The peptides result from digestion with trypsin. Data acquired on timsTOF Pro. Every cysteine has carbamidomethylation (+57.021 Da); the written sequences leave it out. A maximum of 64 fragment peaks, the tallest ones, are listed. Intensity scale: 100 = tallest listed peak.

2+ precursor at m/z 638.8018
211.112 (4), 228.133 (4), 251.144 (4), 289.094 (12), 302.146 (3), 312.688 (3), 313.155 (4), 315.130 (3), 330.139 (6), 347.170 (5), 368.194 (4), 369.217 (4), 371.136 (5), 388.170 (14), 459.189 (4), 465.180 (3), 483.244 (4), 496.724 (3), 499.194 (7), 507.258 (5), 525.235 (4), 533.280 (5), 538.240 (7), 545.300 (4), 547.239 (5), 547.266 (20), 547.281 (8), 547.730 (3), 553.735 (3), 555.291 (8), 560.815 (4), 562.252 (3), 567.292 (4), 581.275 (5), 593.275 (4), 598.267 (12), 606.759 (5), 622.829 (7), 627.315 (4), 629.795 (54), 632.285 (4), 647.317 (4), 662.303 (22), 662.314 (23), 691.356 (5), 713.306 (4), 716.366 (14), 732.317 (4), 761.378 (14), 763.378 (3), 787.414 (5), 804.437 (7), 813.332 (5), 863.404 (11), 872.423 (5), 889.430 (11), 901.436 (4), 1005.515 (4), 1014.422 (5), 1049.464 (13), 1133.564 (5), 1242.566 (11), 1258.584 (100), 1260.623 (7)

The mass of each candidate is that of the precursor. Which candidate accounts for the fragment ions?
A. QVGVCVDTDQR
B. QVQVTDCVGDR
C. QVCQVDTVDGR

Selected: C, QVCQVDTVDGR.

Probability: 99%
Identified fragments: 228.13 (b2) | 330.14 (y3-NH3) | 347.17 (y3) | 371.14 (b3-NH3) | 388.17 (b3) | 499.19 (b4-NH3) | 525.24 (y9²⁺) | 547.28 (y5) | 598.27 (b5-NH3) | 629.80 (precursor-H2O²⁺) | 662.31 (y6) | 713.31 (b6-NH3) | 761.38 (y7) | 872.42 (y8-NH3) | 889.43 (y8) | 1049.46 (y9)